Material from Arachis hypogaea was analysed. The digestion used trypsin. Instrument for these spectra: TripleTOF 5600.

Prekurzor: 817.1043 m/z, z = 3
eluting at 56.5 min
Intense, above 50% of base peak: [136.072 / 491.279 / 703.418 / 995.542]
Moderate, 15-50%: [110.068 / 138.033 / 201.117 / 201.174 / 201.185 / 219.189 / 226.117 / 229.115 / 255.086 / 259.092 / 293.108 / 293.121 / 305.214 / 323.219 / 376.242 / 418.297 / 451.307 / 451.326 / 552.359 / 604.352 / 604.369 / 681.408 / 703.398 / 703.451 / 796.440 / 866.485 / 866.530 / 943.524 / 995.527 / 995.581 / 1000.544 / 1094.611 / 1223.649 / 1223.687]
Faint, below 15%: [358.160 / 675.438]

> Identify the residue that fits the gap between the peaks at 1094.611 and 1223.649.
The gap equals 129.038 and corresponds to glutamate (E), which has a residue mass of 129.043.

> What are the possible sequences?
(+304.21)-ADLVYEVELIGFDETK(+304.21)
Probability: 0.99

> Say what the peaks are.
{"y1": 451.326, "y2": 552.359, "y3": 681.408, "y4": 796.440, "y6": 1000.544, "b2": 491.279, "b3": 604.369, "b4": 703.418, "b5": 866.485, "b6": 995.542, "b7": 1094.611, "b8": 1223.649, "a4": 675.438, "int. EVE": 358.160, "cleaved tag": 305.214}

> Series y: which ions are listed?
y1, y2, y3, y4 and y6.

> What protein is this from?
peptidylprolyl isomerase (Ahy_A06g027817, A0A445CPW1), residues 154 to 169 (shared; other genes: 1).